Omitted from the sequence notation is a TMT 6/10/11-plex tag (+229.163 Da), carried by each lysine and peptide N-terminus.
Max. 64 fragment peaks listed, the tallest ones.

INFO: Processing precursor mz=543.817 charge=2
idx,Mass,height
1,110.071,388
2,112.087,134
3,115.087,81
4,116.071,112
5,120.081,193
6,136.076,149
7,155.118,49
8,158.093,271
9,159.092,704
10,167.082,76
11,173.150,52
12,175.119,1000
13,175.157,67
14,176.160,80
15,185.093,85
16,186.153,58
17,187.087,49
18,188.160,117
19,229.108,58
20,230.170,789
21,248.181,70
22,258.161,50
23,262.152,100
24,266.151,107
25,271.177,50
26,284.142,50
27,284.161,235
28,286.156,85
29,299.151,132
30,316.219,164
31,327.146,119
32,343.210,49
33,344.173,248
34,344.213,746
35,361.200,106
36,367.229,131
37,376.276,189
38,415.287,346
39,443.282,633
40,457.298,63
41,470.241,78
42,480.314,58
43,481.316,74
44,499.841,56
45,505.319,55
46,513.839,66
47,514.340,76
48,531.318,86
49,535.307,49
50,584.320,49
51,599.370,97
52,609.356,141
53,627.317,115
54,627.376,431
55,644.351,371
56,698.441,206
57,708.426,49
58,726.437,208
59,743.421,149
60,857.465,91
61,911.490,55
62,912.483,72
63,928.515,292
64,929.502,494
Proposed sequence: NVPSVWR
Chance of being right: 0.99
Calculated monoisotopic mass: 1085.6185 Da
Explained intensity: 61%
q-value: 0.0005
Neutral mass: 1085.619 Da
Residues whose order the peaks leave open: P3-V5
Fragment matches: 112.087 -> Imm-R-NH3; 158.093 -> y(1)-NH3; 159.092 -> Imm-W; 167.082 -> int(PS-H2O); 175.119 -> y(1); 185.093 -> int(PS); 230.170 -> intact tag; 258.161 -> int(VW-CO); 266.151 -> int(VPS-H2O); 284.161 -> int(VPS); 286.156 -> int(VW); 316.219 -> a(1); 344.173 -> y(2)-NH3; 344.213 -> b(1); 361.200 -> y(2); 415.287 -> a(2); 443.282 -> b(2); 470.241 -> int(PSVW); 535.307 -> prec-NH3++; 609.356 -> b(4)-H2O; 644.351 -> y(5); 698.441 -> a(5); 708.426 -> b(5)-H2O; 726.437 -> b(5); 743.421 -> y(6)

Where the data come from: Biological source: Homo sapiens. Conditions of this sample: strain: HUDEP2; material: cells; mixed conditions: wild type and HBB knockout. Digested with trypsin. Fragmentation was carried out by HCD, with LTQ Orbitrap as the instrument.